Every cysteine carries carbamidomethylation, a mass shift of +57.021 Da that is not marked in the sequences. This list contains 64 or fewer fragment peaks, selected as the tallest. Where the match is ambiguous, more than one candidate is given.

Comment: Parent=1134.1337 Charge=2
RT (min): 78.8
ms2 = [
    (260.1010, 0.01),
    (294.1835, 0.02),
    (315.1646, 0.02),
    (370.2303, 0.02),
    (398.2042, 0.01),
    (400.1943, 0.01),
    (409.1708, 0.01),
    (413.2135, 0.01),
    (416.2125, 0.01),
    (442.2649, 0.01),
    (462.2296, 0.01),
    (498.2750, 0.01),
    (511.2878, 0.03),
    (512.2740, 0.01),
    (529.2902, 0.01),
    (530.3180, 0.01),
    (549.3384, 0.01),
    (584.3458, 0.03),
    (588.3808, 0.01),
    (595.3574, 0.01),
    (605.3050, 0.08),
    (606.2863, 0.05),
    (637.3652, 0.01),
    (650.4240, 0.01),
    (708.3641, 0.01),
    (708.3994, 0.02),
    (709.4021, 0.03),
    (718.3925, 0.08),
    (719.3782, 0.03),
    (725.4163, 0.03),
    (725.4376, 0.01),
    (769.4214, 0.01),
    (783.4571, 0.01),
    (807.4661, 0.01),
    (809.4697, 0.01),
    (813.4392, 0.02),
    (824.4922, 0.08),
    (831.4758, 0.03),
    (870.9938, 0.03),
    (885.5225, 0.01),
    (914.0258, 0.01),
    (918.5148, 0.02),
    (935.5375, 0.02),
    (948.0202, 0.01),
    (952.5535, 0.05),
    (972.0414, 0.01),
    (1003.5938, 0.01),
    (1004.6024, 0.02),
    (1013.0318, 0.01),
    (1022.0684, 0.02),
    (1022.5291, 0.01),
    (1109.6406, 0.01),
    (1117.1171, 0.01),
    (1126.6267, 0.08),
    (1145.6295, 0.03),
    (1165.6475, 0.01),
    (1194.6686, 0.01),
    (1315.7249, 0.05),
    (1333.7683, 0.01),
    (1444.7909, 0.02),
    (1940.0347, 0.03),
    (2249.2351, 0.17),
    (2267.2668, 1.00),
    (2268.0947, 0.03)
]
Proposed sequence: IITNSPVVQGINISLLNT(-h2o)NFK (85%) or another sequence or form (15%)
Elemental formula: C103H171N27O30 | Theoretical neutral mass: 2266.2685 Da | Precursor error: -6.9 ppm | Intensity explained: 65% | Bond coverage: 12 of 20 | From protein: TonB-dependent receptor, plug (Fjoh_0928, A5FLE9) | Location: 25-45 | Species: Flavobacterium johnsoniae | Residues the ladder does not order: I1-T3, P6-V7, G10-I11, N12-I13, N17-N19, F20-K21
Peaks accounted for: parent 2267.2668 | y5 605.3050 | y6 718.3925 | b8 824.4922 | b9 952.5535 | y12 1315.7249 | b5-H2O 511.2878 | y18 1940.0347 | y10 1145.6295 | y7 831.4758 | b7 725.4163 | b9-NH3 935.5375 | internal-NIS 315.1646 | b7-NH3 708.3994 | y8 918.5148 | y2 294.1835 | internal-QGIN 413.2135 | internal-NSPV 398.2042 | b5-NH3 512.2740 | internal-ITNS 416.2125 | b5 529.2902 | b4 442.2649 | b8-NH3 807.4661

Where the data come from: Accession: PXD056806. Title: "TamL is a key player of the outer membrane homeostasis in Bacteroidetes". The analysed material came from Flavobacterium johnsoniae. Conditions of this sample: medium: CYE medium. The digest was prepared with trypsin. Instrument used: timsTOF Pro.